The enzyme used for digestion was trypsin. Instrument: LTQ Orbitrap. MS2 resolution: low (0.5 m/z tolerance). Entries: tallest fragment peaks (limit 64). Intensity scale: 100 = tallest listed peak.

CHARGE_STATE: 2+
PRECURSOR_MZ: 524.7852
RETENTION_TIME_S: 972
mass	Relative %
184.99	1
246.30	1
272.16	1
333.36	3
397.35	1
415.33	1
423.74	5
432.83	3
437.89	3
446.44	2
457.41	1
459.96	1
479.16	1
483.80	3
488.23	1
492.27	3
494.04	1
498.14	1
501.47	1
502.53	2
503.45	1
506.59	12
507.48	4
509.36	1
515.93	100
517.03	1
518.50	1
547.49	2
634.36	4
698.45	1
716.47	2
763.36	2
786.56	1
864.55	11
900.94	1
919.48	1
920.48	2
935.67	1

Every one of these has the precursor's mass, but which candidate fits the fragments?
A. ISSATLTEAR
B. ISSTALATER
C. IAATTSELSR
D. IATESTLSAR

IATESTLSAR, listed as D. In terms of matched b and y ions, the counts are 3 for A, 2 for B, 5 for C and 13 for D.

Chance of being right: 99%
Fragment annotation: 333.36 y3, 423.74 y8-H2O^2, 432.83 y8^2, 515.93 precursor-H2O^2, 634.36 y6, 864.55 y8